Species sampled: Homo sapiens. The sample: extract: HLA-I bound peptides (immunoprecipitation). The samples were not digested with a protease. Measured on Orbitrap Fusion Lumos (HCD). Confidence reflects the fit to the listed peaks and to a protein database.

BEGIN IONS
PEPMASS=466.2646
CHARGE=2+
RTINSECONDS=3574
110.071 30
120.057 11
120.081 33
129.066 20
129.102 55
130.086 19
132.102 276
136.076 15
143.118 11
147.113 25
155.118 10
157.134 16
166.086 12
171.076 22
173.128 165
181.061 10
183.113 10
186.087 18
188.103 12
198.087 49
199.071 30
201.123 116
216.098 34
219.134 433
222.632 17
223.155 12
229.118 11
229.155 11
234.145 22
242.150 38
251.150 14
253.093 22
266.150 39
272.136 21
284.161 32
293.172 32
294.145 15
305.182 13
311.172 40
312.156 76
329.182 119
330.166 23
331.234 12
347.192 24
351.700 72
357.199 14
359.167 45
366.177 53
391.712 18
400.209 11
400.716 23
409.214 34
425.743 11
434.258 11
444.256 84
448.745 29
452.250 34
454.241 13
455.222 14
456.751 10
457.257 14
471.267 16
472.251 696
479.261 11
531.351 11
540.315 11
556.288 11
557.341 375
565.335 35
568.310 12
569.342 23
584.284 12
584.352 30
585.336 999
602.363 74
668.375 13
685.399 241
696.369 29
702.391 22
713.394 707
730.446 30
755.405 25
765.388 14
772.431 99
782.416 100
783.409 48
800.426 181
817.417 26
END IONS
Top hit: RDSLIQSL (confidence 0.99)
Molecular formula: C39H70N12O14; Monoisotopic mass: 930.5134 Da; Protein: DNA repair protein RAD50 (RAD50, Q92878); Location: 367-374; Order taken from the database: R1-D2
Fragment annotation: 132.102 y1 +L | 219.134 y2 +S | 347.192 y3 +Q | 272.136 b2 +RD | 359.167 b3 +S | 472.251 b4 +L | 585.336 b5 +I | 293.172 b5++ | 713.394 b6 +Q | 357.199 b6++ | 800.426 b7 +S | 400.716 b7++ | 201.123 y2-H2O | 329.182 y3-H2O | 330.166 y3-NH3 | 454.241 b4-H2O | 455.222 b4-NH3 | 568.310 b5-NH3 | 696.369 b6-NH3 | 782.416 b7-H2O | 391.712 b7-H2O++ | 444.256 a4 | 557.341 a5 | 685.399 a6 | 772.431 a7 | 457.257 p-H2O++ | 188.103 internal QS-CO | 198.087 internal QS-H2O | 216.098 internal QS | 242.150 internal IQ